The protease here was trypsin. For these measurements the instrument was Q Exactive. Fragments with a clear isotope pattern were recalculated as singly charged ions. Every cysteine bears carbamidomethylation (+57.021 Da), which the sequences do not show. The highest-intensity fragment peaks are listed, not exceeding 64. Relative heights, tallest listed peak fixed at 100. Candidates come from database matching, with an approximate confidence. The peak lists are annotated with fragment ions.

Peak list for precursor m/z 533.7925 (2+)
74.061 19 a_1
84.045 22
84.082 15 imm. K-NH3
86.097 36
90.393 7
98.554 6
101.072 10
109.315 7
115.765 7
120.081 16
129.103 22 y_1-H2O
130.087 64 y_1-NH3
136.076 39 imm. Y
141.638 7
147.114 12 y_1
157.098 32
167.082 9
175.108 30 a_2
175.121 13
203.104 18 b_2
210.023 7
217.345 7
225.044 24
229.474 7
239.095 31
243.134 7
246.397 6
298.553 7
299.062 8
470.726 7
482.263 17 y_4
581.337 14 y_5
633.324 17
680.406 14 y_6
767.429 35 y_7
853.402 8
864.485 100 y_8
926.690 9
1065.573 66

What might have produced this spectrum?
TTPSVVAYTK (0.99)

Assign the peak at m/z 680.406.
The ion y_6 gives the peak at m/z 680.406; it corresponds to the last 6 residues (VVAYTK), charge 1+.

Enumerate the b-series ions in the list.
b2.